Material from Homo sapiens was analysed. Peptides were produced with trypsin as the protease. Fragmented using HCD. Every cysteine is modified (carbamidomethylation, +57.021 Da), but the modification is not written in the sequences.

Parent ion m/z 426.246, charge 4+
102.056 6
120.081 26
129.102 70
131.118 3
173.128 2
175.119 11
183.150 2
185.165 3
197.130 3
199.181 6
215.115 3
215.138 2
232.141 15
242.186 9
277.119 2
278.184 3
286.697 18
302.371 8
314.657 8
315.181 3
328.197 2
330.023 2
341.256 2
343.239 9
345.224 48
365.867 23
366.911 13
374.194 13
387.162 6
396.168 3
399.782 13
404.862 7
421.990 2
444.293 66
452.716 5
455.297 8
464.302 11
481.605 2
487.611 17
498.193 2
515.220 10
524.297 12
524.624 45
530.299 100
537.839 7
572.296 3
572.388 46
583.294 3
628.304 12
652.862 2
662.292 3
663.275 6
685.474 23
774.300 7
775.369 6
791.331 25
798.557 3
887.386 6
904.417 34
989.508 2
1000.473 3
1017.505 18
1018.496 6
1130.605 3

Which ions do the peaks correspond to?
530.299: y13^3
444.293: y4
345.224: y3
572.388: y5
904.417: b7
120.081: immonium F
685.474: y6
1017.505: b8
286.697: y5^2
487.611: y12^3
232.141: y2
399.782: y7^2
628.304: b5
175.119: y1
464.302: y8^2
515.220: int QRDD
242.186: int LK
343.239: y6^2
455.297: y8-H2O^2
314.657: b5^2
537.839: y9^2
102.056: immonium E
387.162: int RDD
887.386: b7-NH3
775.369: b6
452.716: b7^2
278.184: y5-NH3^2
798.557: y7
1000.473: b8-NH3
215.115: y2-NH3
652.862: y11^2
277.119: int FE
341.256: int LKV
328.197: y3-NH3
421.990: parent-NH3^4
989.508: a8

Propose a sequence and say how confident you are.
LQRDDFEILKVIGR
Estimated confidence: 99%

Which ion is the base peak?
Peak m/z 530.299 -> y13^3: the last 13 residues (QRDDFEILKVIGR), charge 3+.

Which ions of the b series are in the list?
b5, b6, b7 and b8.